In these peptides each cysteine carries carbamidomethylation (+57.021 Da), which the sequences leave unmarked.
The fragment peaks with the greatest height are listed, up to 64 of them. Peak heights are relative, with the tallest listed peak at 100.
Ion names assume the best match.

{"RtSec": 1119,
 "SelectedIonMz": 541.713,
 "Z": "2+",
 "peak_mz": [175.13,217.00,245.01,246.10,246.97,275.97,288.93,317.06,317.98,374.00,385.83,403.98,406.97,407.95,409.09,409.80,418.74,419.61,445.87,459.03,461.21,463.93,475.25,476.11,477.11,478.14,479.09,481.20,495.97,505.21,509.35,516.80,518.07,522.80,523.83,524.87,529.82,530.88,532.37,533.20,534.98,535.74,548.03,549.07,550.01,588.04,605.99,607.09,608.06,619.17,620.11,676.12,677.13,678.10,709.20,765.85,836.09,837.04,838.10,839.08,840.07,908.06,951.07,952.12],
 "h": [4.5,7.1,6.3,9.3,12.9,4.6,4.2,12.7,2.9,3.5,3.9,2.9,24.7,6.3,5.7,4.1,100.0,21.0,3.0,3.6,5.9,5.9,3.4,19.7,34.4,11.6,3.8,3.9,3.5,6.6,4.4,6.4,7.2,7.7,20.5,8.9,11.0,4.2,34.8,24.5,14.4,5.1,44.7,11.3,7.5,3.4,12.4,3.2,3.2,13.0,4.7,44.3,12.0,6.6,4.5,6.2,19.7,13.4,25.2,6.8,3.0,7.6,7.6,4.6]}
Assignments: 175.13 [y1] | 246.10 [y2] | 246.97 [b2] | 317.06 [y3] | 406.97 [b3] | 407.95 [b3 isotope] | 418.74 [y8 2+] | 445.87 [b4-H2O] | 459.03 [y4-H2O] | 463.93 [b4] | 476.11 [y9 2+] | 477.11 [y4] | 478.14 [y4 isotope] | 532.37 [parent-H2O 2+] | 534.98 [b5] | 548.03 [y5] | 549.07 [y5 isotope] | 588.04 [b6-H2O] | 605.99 [b6] | 607.09 [b6 isotope] | 619.17 [y6] | 620.11 [y6 isotope] | 676.12 [y7] | 677.13 [y7 isotope] | 836.09 [y8] | 908.06 [b9]
Peptide: MDCGAACAAR
Confidence in the match: almost certain
Alternative assignments: n/a
Mods: only the fixed ones; Molecular formula: C39H67N15O15S3; Backbone bonds with an ion: 9 of 9; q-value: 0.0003; Precursor neutral mass: 1081.411 Da

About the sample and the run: Digested with trypsin. Precursors were fragmented using CID. Low-resolution MS/MS; allow 0.5 m/z on fragment masses.